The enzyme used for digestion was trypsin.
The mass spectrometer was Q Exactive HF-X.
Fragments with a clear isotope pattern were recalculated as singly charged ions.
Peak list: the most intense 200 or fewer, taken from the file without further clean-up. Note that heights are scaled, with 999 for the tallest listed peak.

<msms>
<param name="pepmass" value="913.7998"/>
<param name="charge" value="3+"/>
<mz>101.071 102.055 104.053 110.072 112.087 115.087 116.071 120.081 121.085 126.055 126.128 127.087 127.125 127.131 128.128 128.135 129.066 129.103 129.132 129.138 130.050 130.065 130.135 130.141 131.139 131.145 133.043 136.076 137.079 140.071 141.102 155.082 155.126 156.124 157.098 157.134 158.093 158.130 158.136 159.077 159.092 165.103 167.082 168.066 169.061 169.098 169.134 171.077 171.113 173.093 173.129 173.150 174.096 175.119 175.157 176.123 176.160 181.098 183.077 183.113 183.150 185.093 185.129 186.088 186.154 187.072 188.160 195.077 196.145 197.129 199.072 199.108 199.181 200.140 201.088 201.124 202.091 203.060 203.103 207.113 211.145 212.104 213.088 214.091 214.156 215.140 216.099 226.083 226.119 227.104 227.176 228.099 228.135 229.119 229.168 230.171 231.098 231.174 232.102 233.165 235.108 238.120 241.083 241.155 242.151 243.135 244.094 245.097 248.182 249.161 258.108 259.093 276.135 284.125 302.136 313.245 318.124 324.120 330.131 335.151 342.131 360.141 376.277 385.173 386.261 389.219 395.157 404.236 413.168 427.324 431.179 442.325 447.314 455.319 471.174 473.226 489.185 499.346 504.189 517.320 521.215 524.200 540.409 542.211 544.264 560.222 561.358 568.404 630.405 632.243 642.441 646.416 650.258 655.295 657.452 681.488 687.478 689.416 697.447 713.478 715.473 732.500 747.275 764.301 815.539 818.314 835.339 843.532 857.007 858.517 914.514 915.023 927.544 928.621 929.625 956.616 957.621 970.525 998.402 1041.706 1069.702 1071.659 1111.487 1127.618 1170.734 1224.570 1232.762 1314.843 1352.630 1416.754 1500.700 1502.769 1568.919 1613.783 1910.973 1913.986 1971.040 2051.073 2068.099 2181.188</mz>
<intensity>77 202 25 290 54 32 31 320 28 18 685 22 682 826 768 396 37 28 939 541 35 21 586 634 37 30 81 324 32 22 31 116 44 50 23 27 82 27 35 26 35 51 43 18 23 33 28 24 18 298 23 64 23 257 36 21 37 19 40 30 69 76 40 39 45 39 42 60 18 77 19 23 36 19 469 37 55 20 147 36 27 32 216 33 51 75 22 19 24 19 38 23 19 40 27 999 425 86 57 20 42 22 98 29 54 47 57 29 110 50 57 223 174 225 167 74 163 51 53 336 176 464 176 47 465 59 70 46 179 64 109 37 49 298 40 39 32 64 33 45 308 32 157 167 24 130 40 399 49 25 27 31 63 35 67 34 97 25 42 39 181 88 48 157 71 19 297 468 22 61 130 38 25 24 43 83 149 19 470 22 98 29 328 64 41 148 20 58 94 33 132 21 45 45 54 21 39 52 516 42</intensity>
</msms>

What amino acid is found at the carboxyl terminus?
Arginine (R)

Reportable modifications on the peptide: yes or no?
Yes. Present: a TMT 6/10/11-plex tag on K8 and carbamidomethylation on C20.

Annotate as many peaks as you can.
175.119 is y1, 335.151 is y2, 521.215 is y4, 650.258 is y5, 764.301 is y6, 835.339 is y7, 998.402 is y8, 1111.487 is y9, 1224.570 is y10, 1352.630 is y11, 201.088 is b2, 302.136 is b3, 431.179 is b4, 560.222 is b5, 1127.618 is b8, 158.093 is y1-NH3, 318.124 is y2-NH3, 504.189 is y4-NH3, 632.243 is y5-H2O, 747.275 is y6-NH3, 818.314 is y7-NH3, 183.077 is b2-H2O, 284.125 is b3-H2O, 413.168 is b4-H2O, 542.211 is b5-H2O, 655.295 is b6-H2O, 173.093 is a2, 342.131 is internal ETE-H2O, 360.141 is internal ETE, 389.219 is internal IFQ, 473.226 is internal TEEI, 489.185 is internal ETEE, 568.404 is internal IPK[TMT6plex], 681.488 is internal IPK[TMT6plex]I, 697.447 is internal EIPK[TMT6plex], 715.473 is internal PK[TMT6plex]IF, 843.532 is internal PK[TMT6plex]IFQ, 956.616 is internal PK[TMT6plex]IFQI, 101.071 is imm(Q), 102.055 is imm(E), 112.087 is imm(R-NH3), 120.081 is imm(F), 133.043 is imm(C(cam)), 136.076 is imm(Y), 230.171 is tag ion, 126.128 is reporter, 127.125 is reporter, 127.131 is reporter, 128.128 is reporter, 128.135 is reporter, 129.132 is reporter, 129.138 is reporter, 130.135 is reporter, 130.141 is reporter, 131.139 is reporter, 131.145 is reporter, 121.085 is imm(F) 13C, 137.079 is imm(Y) 13C, 174.096 is a2 13C, 176.123 is y1 13C, 202.091 is b2 13C, 231.174 is tag ion 13C

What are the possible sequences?
* AETEEIPK[TMT6plex]IFQILYANEGEC[Carbamidomethyl]R | 0.99

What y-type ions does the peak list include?
y1, y2, y4, y5, y6, y7, y8, y9, y10 and y11.

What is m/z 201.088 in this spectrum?
The ion observed at m/z 201.088 is b2. It represents the first 2 residues (AE), charge 1+.

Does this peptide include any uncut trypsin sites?
Cleavage was missed after K8, for a total of 1.